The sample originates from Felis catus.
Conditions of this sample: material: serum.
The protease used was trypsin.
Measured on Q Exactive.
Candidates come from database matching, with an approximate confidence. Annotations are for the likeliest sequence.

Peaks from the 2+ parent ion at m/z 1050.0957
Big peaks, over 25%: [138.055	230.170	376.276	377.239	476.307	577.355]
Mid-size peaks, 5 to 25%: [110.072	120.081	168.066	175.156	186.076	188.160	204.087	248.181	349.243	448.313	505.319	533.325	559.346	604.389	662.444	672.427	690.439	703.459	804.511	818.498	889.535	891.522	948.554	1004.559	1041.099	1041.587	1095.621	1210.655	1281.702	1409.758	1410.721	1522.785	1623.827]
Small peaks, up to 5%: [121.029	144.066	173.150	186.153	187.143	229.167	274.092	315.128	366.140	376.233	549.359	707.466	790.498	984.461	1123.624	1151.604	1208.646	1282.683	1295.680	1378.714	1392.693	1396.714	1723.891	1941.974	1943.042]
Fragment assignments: imm. F = 120.081, tag ion = 230.170, int QAD = 315.128, a1 = 349.243, y1 = 376.276, b1 = 377.239, a2 = 448.313, b2 = 476.307, y2 = 505.319, a3 = 549.359, b3-H2O = 559.346, b3 = 577.355, y3 = 604.389, a4 = 662.444, b4-H2O = 672.427, b4 = 690.439, y4 = 703.459, a5 = 790.498, y5 = 804.511, b5 = 818.498, b6 = 889.535, y6 = 891.522, y7 = 948.554, b7 = 1004.559, precursor-H2O(2+) = 1041.099, precursor-NH3(2+) = 1041.587, y8 = 1095.621, b9 = 1208.646, y9 = 1210.655, y10 = 1281.702, b10 = 1295.680, b11-H2O = 1378.714, b11 = 1396.714, y11 = 1409.758, b14 = 1723.891
ID: (tmt)-FVTIQADFGSTVVEK(tmt) (99%)
Calculated monoisotopic mass: 2098.1716 Da
Intensity explained: 76%
Cleavages seen: 14 of 14
Protein match: Complement C3 (C3, A0ABI8ASK7)
Protein positions: 105-119
Organism: Felis catus